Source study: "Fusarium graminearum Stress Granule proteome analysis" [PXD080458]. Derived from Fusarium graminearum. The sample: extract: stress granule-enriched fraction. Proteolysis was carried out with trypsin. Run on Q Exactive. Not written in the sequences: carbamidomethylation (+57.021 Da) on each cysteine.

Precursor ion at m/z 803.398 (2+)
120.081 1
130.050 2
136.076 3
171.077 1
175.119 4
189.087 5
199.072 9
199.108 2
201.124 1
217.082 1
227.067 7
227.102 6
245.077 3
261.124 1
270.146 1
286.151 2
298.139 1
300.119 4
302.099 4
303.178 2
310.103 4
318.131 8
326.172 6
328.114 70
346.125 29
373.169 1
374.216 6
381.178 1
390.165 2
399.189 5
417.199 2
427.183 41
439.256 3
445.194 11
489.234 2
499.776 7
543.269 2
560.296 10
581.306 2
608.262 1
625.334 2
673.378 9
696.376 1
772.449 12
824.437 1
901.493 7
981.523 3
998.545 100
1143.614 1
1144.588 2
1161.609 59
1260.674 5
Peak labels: y1 +R (175.119); y2 +Q (303.178); y3 +A (374.216); y4 +W (560.296); y5 +L (673.378); y6 +V (772.449); y7 +E (901.493); y8 +P (998.545); y8²⁺ (499.776); y9 +Y (1161.609); y9²⁺ (581.306); y10 +V (1260.674); b1 +(+42.01)-S (130.050); b2 +D (245.077); b3 +T (346.125); b4 +V (445.194); b5 +Y (608.262); y2-NH3 (286.151); y4-NH3 (543.269); y8-NH3 (981.523); y9-NH3 (1144.588); b2-H2O (227.067); b3-H2O (328.114); b4-H2O (427.183); a2 (217.082); a3 (318.131); a4 (417.199); internal PE-CO (199.108); internal TV (201.124); internal PE (227.102); internal YP (261.124); internal PEV (326.172); internal YPE (390.165); internal PEVL (439.256); internal VYPE (489.234); internal PEVLW (625.334); internal PEVLWA (696.376); imm Y (136.076)
Peptide call: (+42.01)-SDTVYPEVLWAQR 0.99
Share of listed intensity explained: 91% | From protein: CS domain-containing protein (FUG_LOCUS296754, A0A2H3H1J7) | Residues: 2-14 | Protein's organism: Gibberella zeae